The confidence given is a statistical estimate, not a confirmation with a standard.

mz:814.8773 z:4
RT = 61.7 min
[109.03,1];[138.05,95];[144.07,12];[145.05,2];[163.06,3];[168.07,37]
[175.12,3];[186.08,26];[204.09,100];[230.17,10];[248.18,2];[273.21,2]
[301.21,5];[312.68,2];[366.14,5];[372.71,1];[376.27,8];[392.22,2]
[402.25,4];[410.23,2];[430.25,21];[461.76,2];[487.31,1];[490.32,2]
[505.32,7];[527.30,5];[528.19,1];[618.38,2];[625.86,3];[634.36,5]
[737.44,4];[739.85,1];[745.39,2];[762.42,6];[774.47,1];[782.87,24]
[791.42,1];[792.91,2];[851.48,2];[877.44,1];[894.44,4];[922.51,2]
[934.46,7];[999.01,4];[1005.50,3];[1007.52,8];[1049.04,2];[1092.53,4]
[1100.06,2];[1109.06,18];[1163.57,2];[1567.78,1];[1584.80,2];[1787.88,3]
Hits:
1) [+229.1629]-AEPPLNASAGDQEEK[+229.1629] carrying about 1241 Da of N-glycan of unsettled composition, taking the precursor as the M+1 isotope peak (prob. 90%)
Assignments: 138.05 HexNAc fragment oxonium | 144.07 HexNAc fragment oxonium | 168.07 HexNAc-2H2O oxonium | 186.08 HexNAc-H2O oxonium | 204.09 HexNAc oxonium | 230.17 cleaved tag | 273.21 a1 | 301.21 b1 | 366.14 HexHexNAc oxonium | 372.71 y4-H2O++ | 376.27 y1 | 402.25 a2 | 430.25 b2 | 487.31 y2-H2O | 505.32 y2 | 527.30 b3 | 528.19 Hex2HexNAc oxonium | 634.36 y3 | 737.44 b5 | 745.39 y4-NH3 | 762.42 y4 | 792.91 y13++ | 851.48 b6 | 877.44 y5 | 922.51 b7 | 934.46 y6 | 1005.50 y7 | 1007.52 Y0++ | 1092.53 y8 | 1109.06 Y1++ | 1163.57 y9 | 1567.78 y13-NH3 | 1584.80 y13

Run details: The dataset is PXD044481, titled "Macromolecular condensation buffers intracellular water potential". The sample was taken from Mus musculus. Experimental condition: material: primary lung fibroblasts; tmt channels: control, hypoosmotic, hyperosmotic, low temperature, high temperature (duplicates) mixed in one run. The digestion used trypsin. Setup: Q Exactive, HCD.